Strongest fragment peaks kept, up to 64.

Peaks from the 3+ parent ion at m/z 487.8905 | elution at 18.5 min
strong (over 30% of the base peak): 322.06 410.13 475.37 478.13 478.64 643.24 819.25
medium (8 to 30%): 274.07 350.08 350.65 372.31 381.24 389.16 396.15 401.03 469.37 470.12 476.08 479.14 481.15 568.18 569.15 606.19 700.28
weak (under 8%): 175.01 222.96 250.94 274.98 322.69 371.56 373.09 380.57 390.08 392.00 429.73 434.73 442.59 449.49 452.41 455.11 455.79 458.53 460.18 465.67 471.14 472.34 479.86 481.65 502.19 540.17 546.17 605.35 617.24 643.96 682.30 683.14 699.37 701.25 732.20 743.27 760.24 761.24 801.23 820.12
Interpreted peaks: 475.37 (y4); 546.17 (y5); 643.24 (y6); 322.06 (y6++); 606.19 (y11++); 819.25 (b7); 410.13 (b7++); 401.03 (y8++ or b7-H2O++); 820.12 (b7 isotope)
Putative IDs:
  SYSHWSAPAPQCK	very weak, 35%
Neutral mass: 1460.650 Da

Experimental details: Origin (species): Homo sapiens. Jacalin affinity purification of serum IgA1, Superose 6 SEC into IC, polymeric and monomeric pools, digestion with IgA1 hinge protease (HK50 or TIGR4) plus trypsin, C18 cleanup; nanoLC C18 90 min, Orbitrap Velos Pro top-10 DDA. Enzymatic digestion was performed using trypsin. Instrument: LTQ Orbitrap Velos. Fragments were measured at unit resolution, so match them within 0.5 m/z.